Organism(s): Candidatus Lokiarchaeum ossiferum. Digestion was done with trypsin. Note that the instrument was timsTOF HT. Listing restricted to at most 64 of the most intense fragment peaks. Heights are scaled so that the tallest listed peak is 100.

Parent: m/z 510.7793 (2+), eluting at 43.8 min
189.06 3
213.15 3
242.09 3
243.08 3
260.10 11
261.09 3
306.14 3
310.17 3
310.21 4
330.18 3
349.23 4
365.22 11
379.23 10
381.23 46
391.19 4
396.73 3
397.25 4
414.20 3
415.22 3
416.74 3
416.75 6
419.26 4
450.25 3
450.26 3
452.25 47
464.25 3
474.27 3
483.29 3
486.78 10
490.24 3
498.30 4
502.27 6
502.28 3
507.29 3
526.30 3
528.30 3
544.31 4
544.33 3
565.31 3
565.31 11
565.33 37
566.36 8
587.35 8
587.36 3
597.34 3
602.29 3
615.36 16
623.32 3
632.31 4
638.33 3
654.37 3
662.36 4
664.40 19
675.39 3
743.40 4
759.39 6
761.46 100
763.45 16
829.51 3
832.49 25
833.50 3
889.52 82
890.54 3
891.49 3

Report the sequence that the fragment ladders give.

A precursor at m/z 510.7793 with charge 2+ means a neutral mass of 1019.544 Da.

y ions read from the C-terminal end; the starting point is water plus a proton (19.018):
y? 365.22: +346.20 = an unread stretch
y? 452.25: +87.03 = S
y? 565.33: +113.08 = L/I
y? 664.40: +99.07 = V
y? 761.46: +97.06 = P
y? 832.49: +71.03 = A
y? 889.52: +57.03 = G
Last y ion to whole peptide (MH+): 131.03 = M

Together the steps give MGAPVLS[346.20], with each open stretch written as its mass. Mass does not tell L from I, so L stands for either.

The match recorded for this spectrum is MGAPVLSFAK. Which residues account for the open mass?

FAK weighs 346.200, for the gap of 346.20.
Peptide mass: 1019.547 Da (calculated).

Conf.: almost certain
Peak assignments:
ion	m/z
y7	761.46
y9	889.52
y4	452.25
y7^2	381.23
y5	565.33
y8	832.49
y6	664.40
b3	260.10
y3	365.22
parent-NH3^2	502.27
y8^2	416.75
internal-PVLS	397.25
internal-PVL	310.21
internal-PVLSF	544.31
b7-H2O	638.33